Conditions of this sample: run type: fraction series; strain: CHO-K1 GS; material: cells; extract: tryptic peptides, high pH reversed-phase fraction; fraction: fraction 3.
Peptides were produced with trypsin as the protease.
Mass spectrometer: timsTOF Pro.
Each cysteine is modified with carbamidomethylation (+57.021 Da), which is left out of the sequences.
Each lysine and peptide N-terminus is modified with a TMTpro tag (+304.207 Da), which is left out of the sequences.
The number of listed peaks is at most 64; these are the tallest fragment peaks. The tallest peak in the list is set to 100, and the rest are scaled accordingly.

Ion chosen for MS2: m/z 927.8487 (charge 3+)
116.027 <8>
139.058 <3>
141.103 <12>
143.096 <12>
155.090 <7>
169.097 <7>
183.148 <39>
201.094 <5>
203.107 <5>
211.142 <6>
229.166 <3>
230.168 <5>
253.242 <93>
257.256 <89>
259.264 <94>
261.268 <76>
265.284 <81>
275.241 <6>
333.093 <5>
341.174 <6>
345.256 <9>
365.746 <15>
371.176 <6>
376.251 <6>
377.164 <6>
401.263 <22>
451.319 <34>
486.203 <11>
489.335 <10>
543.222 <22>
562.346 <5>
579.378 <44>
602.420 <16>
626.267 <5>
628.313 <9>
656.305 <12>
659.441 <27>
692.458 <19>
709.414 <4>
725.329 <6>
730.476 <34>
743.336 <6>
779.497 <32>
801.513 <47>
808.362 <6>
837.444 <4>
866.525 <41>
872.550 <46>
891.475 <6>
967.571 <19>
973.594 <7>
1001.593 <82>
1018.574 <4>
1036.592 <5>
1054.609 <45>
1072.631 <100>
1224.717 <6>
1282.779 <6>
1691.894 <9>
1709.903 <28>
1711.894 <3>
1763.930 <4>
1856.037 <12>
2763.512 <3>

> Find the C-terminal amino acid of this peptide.
Lysine, K.

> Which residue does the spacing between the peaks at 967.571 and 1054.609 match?
gap=87.038; residue=serine (S); residue mass=87.032

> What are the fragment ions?
mz,ion
451.319,y1 +K
579.378,y2 +Q
692.458,y3 +L
779.497,y4 +S
866.525,y5 +S
967.571,y6 +T
1054.609,y7 +S
1224.717,y9 +GL
1709.903,y13
376.251,b1 +A
489.335,b2 +I
602.420,b3 +L
659.441,b4 +G
730.476,b5 +A
801.513,b6 +A
872.550,b7 +A
1001.593,b8 +E
1072.631,b9 +A
1282.779,b11 +PL
562.346,y2-NH3
1036.592,y7-H2O
1691.894,y13-H2O
1763.930,y14-NH3
973.594,a8
141.103,internal AP-CO
169.097,internal AP
183.148,internal PL-CO
211.142,internal PL
371.176,internal PLC
486.203,internal PLCD
543.222,internal PLCDG
656.305,internal PLCDGL

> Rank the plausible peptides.
AILGAAAEAPLCDGLSTSSLQK
Confidence: 0.99

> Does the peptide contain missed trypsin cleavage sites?
No missed cleavages.